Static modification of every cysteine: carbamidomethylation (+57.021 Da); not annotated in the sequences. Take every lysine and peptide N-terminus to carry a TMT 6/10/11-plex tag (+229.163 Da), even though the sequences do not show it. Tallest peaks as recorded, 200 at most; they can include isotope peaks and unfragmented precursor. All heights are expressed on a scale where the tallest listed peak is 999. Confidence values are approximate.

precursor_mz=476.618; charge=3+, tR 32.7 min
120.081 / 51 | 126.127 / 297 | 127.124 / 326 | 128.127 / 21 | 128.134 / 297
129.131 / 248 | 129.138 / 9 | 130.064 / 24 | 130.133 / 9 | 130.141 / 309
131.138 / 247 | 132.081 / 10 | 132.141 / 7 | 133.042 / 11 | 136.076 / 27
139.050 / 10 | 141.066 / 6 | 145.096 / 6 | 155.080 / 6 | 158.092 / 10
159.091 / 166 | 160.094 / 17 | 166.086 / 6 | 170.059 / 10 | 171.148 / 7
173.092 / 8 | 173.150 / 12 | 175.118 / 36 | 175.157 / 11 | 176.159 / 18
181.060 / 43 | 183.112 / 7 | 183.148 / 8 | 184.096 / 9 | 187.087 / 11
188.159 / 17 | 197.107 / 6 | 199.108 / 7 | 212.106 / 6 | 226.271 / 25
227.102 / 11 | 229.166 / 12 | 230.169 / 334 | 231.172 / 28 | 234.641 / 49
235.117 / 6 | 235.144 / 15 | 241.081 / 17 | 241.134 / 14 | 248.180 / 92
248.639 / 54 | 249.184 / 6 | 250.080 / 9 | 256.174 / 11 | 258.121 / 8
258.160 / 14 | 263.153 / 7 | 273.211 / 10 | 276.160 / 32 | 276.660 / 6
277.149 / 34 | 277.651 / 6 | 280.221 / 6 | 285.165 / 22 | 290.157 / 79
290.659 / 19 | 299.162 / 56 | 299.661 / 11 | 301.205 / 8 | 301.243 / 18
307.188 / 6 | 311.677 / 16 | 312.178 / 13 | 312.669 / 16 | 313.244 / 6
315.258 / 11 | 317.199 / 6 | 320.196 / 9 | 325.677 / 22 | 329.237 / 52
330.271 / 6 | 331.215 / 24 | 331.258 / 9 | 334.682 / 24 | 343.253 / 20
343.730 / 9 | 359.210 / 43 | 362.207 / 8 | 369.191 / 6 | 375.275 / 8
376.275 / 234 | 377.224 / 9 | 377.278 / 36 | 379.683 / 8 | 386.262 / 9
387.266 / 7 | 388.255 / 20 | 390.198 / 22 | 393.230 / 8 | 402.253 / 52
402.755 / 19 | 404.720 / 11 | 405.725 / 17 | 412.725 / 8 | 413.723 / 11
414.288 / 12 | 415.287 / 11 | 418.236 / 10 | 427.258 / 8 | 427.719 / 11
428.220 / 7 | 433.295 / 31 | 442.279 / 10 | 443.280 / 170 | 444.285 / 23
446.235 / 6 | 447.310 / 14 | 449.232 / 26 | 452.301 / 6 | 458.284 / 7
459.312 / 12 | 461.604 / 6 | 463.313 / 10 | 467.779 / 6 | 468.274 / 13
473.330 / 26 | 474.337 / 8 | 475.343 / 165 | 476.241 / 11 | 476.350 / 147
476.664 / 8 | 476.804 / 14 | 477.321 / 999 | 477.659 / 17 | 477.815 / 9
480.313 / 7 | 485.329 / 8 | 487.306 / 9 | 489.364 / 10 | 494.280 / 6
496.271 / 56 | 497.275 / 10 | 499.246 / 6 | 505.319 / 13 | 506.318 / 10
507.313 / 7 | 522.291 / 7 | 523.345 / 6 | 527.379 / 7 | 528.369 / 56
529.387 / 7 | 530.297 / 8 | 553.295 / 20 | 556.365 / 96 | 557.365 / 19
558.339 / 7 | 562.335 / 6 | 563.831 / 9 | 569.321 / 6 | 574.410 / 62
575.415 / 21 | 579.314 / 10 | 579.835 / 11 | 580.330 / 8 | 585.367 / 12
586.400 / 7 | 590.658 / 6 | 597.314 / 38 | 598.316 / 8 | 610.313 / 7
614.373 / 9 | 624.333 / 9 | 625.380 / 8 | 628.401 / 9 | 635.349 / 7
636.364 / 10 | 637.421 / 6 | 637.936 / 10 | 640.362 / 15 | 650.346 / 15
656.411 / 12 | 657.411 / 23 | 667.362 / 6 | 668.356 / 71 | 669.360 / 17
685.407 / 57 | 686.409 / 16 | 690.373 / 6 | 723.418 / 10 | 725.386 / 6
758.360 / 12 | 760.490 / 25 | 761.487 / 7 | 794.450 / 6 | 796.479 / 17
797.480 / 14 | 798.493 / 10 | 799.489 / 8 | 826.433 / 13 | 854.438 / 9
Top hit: EHTAWVVK [99%]
Calculated monoisotopic mass: 1426.8338 Da; Matched intensity: 48%; Cleavages seen: 6 of 7; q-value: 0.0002; Organism: Homo sapiens; Measured neutral mass: 1426.832 Da
What each peak is: tag ion (230.169), reporter ion (127.124), reporter ion (130.141), reporter ion (128.134), reporter ion (126.127), reporter ion (129.131), reporter ion (131.138), y_1 (376.275), immonium W (159.091), b_3-H2O(2+) (290.157), b_4 (668.356), y_3 (574.410), b_3(2+) (299.162), b_2 (496.271), b_2(2+) (248.639), b_1 (359.210), b_3 (597.314), y_1 13C (377.278), tag ion 13C (231.172), y_4 (760.490), b_4(2+) (334.682), a_1 (331.215), b_4-H2O(2+) (325.677), reporter ion (128.127), y_3 13C (575.415), b_3-H2O(2+) 13C (290.659), b_4 13C (669.360), immonium W 13C (160.094), a_4 (640.362), b_4-H2O (650.346), a_2 (468.274), a_5 (826.433), b_3(2+) 13C (299.661), b_5(2+) (427.719), b_2 13C (497.275), b_3-H2O (579.314), reporter ion (129.138), b_5 (854.438), reporter ion (130.133), b_3 13C (598.316), y_4 13C (761.487), y_6-NH3(2+) (458.284), reporter ion 13C (132.141), b_5(2+) 13C (428.220), a_3 (569.321)

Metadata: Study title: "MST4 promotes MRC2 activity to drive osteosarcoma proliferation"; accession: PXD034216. Species: Homo sapiens. Recorded for this sample: strain: SaOS-2; material: osteosarcoma cells; tmt mix: MST4 overexpression and empty vector control, three replicates each. The sample was digested using trypsin. Tandem mass spectra were obtained on Orbitrap Fusion by means of HCD fragmentation.